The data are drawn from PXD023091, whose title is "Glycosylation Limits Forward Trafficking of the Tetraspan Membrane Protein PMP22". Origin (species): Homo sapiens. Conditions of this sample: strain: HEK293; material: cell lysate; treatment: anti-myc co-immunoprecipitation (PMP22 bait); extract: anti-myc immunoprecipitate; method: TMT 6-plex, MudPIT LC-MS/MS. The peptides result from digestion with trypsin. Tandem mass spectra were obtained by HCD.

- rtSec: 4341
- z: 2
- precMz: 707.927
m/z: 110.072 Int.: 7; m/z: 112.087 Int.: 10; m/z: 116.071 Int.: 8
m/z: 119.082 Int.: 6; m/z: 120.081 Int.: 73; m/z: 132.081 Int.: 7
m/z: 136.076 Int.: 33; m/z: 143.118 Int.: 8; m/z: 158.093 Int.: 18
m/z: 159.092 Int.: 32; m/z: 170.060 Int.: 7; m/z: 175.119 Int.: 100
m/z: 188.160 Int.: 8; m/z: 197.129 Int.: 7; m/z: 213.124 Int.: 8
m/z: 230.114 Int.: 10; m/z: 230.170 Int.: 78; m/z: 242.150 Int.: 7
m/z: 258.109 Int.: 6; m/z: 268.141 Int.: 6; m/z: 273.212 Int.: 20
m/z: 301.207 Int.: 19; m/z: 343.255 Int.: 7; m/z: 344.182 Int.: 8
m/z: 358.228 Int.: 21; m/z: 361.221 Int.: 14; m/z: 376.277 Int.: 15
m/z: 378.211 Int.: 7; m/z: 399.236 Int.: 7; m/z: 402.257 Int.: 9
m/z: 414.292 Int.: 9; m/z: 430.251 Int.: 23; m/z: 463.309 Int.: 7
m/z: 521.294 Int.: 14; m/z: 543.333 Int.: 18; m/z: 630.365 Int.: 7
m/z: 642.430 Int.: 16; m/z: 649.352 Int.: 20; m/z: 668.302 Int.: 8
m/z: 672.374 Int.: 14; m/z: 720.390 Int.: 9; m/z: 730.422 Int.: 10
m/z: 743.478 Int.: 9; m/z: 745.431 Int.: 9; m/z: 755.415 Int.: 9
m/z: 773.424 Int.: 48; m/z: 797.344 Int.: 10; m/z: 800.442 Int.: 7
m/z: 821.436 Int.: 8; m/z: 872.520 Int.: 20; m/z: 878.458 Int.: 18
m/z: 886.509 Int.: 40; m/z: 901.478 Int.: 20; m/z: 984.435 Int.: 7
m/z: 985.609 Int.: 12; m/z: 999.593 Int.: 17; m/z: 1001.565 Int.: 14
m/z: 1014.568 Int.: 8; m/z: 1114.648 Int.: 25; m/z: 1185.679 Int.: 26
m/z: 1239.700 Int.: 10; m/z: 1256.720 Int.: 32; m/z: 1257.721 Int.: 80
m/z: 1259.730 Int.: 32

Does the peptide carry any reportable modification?
Yes, this peptide carries a TMT 6/10/11-plex tag on the N-terminus.

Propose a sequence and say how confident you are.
{"(tmt)-AEITELILQR": 0.98}

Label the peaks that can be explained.
R-17 immonium: 112.087
y1-17: 158.093
y1: 175.119
tag ion: 230.170
a1: 273.212
b1: 301.207
EIT internal: 344.182
y3-17: 399.236
a2: 402.257
b2: 430.251
b3: 543.333
y5: 642.430
a5: 745.431
b5-18: 755.415
b5: 773.424
y7: 872.520
b6: 886.509
y8: 985.609
b7: 999.593
y9: 1114.648